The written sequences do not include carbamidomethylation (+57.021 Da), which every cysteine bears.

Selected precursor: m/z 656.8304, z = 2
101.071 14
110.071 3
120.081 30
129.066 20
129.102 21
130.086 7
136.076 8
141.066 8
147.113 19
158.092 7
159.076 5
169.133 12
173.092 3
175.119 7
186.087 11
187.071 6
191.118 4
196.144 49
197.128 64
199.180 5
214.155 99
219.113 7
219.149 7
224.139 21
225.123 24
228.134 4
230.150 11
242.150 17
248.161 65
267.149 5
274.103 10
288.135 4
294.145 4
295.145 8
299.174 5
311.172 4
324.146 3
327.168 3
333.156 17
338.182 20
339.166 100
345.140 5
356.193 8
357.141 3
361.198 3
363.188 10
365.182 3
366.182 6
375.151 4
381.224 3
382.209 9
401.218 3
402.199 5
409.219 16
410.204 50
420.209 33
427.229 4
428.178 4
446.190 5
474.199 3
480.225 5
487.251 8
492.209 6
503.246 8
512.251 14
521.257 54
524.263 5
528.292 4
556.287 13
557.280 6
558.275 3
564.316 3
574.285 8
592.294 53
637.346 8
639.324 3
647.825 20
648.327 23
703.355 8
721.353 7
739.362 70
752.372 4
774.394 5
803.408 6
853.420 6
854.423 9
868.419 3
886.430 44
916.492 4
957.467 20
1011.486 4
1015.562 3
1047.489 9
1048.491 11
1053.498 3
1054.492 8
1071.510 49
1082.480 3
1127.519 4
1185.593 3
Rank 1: QINAFFATGDTK
Conf.: high
Modifications: none | Formula: C59H89N15O19 | Mass error: +0.3 ppm | Explained intensity: 76% | Backbone bonds with an ion: 10 of 11 | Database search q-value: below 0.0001 | Measured neutral mass: 1311.646 Da | Residues whose order the peaks leave open: Q1-I2
Assignments: 101.071 a1, 120.081 imm F, 129.102 y1-H2O, 130.086 y1-NH3, 141.066 internal TG-H2O, 147.113 y1, 158.092 internal NA-CO, 159.076 internal TG, 173.092 internal AT, 186.087 internal NA, 191.118 internal AF-CO, 214.155 a2, 219.113 internal AF, 224.139 b2-H2O, 225.123 b2-NH3, 228.134 internal IN, 230.150 y2-H2O, 242.150 b2, 248.161 y2, 267.149 internal FF-CO, 274.103 internal TGD, 288.135 y6-NH3++, 295.145 internal FF, 333.156 internal NAF, 338.182 b3-H2O, 339.166 b3-NH3, 345.140 internal ATGD, 356.193 b3, 363.188 y3, 366.182 internal AFF, 375.151 internal TGDT, 402.199 y4-H2O, 409.219 b4-H2O, 410.204 b4-NH3, 420.209 y4, 427.229 b4, 480.225 internal NAFF, 503.246 y5-H2O, 521.257 y5, 556.287 b5-H2O, 574.285 y6-H2O, 592.294 y6, 647.825 prec-H2O++, 648.327 prec-H2O++ isotope, 703.355 b6-H2O, 739.362 y7, 774.394 b7-H2O, 868.419 y8-H2O, 886.430 y8, 957.467 y9, 1047.489 b10-H2O, 1048.491 b10-H2O isotope, 1053.498 y10-H2O, 1054.492 y10-NH3, 1071.510 y10
Another precursor seems to contribute: ADDGTTDLYWR, 2+, precursor 656.79. Ions: 175.119 y1, 187.071 b2, 361.198 y2, 524.263 y3, 637.346 y4, 752.372 y5, 853.420 y6, 1011.486 y8

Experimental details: The sample is from Prevotella intermedia ATCC 25611 = DSM 20706. Recorded for this sample: strain: ATCC 25611; medium: brain-heart infusion and tryptic soy broth with hemin, vitamin K and cysteine; time: 24 h growth. Digestion: trypsin. Source instrument: Orbitrap Fusion Lumos.